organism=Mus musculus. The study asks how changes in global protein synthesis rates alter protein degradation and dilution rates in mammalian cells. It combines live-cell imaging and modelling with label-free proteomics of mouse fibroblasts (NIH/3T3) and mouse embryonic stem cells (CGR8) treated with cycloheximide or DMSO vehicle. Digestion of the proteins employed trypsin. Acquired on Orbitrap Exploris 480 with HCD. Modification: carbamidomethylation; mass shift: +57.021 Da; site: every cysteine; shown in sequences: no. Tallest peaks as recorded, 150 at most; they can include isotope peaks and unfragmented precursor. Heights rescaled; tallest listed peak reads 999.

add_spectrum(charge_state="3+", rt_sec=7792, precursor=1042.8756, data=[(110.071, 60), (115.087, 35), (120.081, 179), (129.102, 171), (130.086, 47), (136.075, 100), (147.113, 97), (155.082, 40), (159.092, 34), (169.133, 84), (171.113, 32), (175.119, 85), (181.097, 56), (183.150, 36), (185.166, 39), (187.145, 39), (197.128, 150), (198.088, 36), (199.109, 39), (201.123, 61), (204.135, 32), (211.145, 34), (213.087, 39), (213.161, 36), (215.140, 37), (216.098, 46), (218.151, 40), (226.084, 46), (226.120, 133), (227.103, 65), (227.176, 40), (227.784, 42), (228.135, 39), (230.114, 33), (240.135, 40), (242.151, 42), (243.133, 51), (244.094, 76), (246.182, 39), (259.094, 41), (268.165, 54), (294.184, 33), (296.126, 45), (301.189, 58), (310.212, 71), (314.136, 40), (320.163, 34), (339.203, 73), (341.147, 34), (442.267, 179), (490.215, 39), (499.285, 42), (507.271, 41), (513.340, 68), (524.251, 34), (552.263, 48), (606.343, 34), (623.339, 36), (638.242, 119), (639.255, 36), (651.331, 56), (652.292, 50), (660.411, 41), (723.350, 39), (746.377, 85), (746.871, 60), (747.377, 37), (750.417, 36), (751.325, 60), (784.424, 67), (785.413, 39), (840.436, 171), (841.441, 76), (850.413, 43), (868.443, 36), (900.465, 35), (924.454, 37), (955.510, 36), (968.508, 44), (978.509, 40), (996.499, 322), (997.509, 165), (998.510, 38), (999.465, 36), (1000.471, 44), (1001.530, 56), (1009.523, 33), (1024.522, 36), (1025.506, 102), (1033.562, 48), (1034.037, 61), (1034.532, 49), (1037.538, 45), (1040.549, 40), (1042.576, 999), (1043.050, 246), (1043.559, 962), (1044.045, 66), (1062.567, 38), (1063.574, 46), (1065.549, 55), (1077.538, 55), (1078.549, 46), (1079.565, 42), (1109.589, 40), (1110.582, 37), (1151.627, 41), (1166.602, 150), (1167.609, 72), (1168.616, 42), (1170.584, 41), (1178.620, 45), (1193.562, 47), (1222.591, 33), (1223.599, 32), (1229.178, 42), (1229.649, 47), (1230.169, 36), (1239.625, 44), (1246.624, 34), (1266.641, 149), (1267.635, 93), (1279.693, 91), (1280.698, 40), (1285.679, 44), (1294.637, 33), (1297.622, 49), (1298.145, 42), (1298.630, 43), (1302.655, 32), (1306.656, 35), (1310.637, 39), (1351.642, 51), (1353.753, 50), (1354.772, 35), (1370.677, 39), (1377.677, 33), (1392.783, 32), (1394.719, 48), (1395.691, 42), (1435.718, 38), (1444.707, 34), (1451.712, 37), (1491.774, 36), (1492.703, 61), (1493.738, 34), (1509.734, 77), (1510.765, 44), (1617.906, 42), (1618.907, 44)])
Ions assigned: 120.081 (immonium F), 129.102 (y1-H2O+), 130.086 (y1-NH3+), 136.075 (immonium Y), 147.113 (y1+), 216.098 (a2+), 226.084 (b2-H2O+), 244.094 (b2+), 246.182 (y2+), 268.165 (int(GIP)), 296.126 (int(PES-H2O)), 314.136 (int(PES)), 339.203 (int(PQL)), 341.147 (b3+), 638.242 (int(PDYFD)), 652.292 (b6-H2O+), 746.377 (b13-H2O++), 751.325 (int(PDYFDI)), 784.424 (y6+), 924.454 (b16++), 978.509 (y8-H2O+), 996.499 (y8+), 997.509 (y8+ isotope), 998.510 (y8+ 2nd isotope), 1009.523 (b18++), 1109.589 (y9+), 1166.602 (y10+), 1167.609 (y10+ isotope), 1168.616 (y10+ 2nd isotope), 1229.178 (y21++), 1279.693 (y11+), 1280.698 (y11+ isotope), 1285.679 (y22++), 1377.677 (b12-NH3+), 1392.783 (y12+), 1394.719 (b12+), 1492.703 (b13-NH3+), 1509.734 (b13+), 1617.906 (y14+), 1618.907 (y14+ isotope)
Possible sequences: {"QDPESLPFRQPVDPQLLGIPDYFDIVK": 0.90}
Elemental formula: C145H220N34O43 | Theoretical neutral mass: 3125.6074 Da | Error: -0.8 ppm | Bonds covered: 14 of 26 | Order taken from the database: Q1-D2, E4-S5, P7-V12, P14-Q15, P20-D21, Y22-I25